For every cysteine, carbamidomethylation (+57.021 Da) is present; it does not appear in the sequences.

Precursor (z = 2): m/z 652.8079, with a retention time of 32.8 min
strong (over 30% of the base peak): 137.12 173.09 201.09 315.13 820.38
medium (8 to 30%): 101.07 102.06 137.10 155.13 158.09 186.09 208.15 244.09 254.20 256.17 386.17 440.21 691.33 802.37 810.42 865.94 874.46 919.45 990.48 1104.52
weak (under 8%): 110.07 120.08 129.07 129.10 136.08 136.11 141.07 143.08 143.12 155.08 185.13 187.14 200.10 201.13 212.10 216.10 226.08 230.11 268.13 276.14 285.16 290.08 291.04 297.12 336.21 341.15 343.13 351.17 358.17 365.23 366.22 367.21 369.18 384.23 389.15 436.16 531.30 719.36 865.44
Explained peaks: 137.12: y(1)-H2O+, 820.38: y(6)+, 173.09: a(2)+, 201.09: b(2)+, 315.13: b(3)+, 919.45: y(7)+, 102.06: imm E, 155.13: y(1)+, 386.17: b(4)+, 691.33: y(5)+, 158.09: internal-NA-CO, 186.09: internal-NA, 990.48: y(8)+, 101.07: imm Q, 256.17: y(2)+, 802.37: y(6)-H2O+, 1104.52: y(9)+, 244.09: internal-EN, 531.30: y(4)+, 120.08: imm F, 285.16: internal-NAV, 366.22: y(3)-H2O+, 367.21: y(3)-NH3+, 226.08: internal-EN-H2O, 297.12: b(3)-H2O+, 358.17: a(4)+, 290.08: internal-EC, 216.10: internal-EN-CO, 384.23: y(3)+, 436.16: internal-CFQ, 230.11: internal-QT, 276.14: internal-FQ, 389.15: internal-VEC, 212.10: internal-QT-H2O
Top hit: AENAVECFQTK[Label:13C(6)15N(2)] (prob. 99%)
Calculated monoisotopic mass: 1303.5958 Da
Explained intensity: 74%
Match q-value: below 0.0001
From protein: Alpha-fetoprotein (AFP, P02771)
Observed mass: 1303.601 Da

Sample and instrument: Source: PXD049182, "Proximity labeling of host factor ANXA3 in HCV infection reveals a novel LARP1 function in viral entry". The sample: organism: Homo sapiens; hepatitis C virus; strain: Huh7.5; material: cell lysate streptavidin pull-down; extract: biotinylated proteins, streptavidin enrichment, in-gel trypsin digest. Proteolysis was carried out with trypsin. Instrument: Q Exactive; fragmentation: HCD.